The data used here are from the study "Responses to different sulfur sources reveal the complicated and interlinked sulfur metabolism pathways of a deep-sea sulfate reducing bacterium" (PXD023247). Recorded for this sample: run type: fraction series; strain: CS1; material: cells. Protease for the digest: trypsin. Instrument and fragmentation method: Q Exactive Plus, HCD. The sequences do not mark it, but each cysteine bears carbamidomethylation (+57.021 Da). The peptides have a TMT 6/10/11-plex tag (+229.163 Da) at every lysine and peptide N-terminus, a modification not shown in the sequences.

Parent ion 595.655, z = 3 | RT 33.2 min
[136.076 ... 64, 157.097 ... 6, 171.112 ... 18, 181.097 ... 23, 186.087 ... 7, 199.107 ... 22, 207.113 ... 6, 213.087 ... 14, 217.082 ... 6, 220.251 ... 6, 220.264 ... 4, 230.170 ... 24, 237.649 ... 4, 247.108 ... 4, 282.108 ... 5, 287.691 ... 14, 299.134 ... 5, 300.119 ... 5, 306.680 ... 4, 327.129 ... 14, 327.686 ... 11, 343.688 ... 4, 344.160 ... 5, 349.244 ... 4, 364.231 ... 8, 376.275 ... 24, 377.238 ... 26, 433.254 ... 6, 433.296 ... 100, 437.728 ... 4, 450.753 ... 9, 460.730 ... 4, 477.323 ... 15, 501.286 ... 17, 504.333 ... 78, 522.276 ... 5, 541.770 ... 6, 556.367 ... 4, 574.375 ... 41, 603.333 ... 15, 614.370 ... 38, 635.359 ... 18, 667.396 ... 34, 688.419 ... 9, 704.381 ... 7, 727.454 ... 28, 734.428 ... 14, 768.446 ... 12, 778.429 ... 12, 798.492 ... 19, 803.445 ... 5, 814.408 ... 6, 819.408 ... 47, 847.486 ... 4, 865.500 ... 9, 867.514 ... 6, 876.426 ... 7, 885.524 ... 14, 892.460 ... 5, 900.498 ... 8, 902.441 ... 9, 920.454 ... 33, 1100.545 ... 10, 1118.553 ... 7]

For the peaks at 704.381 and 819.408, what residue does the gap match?
Observed 115.027, residue mass 115.027, matched to aspartate (D).

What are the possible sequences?
FPETDTPTYAGK
Probability: 99%

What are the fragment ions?
136.076 is Y immonium, 171.112 is int. TP-CO, 181.097 is int. TP-H2O, 199.107 is int. TP, 217.082 is int. TD, 230.170 is cleaved tag, 349.244 is a1, 376.275 is y1, 377.238 is b1, 433.254 is y6 2+, 433.296 is y2, 504.333 is y3, 603.333 is b3, 667.396 is y4, 704.381 is b4, 768.446 is y5, 819.408 is b5, 847.486 is y6-H2O, 865.500 is y6, 892.460 is a6, 902.441 is b6-H2O, 920.454 is b6, 1100.545 is b8-H2O, 1118.553 is b8
Looks chimeric with: AAEILASPDNPTK, 3+, precursor 595.68. Ions: 477.323 is y2, 501.286 is b3, 574.375 is y3, 614.370 is b4, 688.419 is y4, 727.454 is b5, 798.492 is b6, 803.445 is y5, 885.524 is b7, 900.498 is y6